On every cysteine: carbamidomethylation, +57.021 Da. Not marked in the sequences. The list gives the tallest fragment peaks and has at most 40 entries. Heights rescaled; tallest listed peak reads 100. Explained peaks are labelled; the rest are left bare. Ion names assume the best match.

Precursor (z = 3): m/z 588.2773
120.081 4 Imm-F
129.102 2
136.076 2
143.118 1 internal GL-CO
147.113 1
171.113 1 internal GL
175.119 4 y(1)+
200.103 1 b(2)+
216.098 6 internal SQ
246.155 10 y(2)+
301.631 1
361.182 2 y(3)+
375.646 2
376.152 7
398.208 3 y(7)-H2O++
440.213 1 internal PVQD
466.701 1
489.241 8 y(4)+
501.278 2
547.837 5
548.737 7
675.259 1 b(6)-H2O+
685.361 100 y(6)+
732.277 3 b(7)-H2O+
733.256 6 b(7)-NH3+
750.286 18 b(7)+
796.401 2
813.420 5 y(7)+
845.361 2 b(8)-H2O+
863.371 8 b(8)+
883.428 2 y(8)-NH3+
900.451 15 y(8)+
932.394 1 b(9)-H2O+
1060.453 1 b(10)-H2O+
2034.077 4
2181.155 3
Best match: QAAFCN[Deamidated]GLSQPVQDAR, high
Modified residues: deamidation on N6
Elemental formula: C73H115N23O26S
Precursor error: -0.2 ppm
Intensity explained: 84%
Cleavages seen: 9 of 15
From protein: Programmed cell death protein 1 (Pdcd1, Q02242)
Residues: 79-94
Taxon: Mus musculus
Observed mass: 1761.810 Da

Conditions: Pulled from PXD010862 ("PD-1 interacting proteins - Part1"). The sample was prepared from Mus musculus. Digestion of the proteins employed trypsin. Data were collected on Orbitrap Fusion Lumos. These are deconvoluted peaks, so an ion of higher charge, the precursor included, can appear at its 1+ m/z.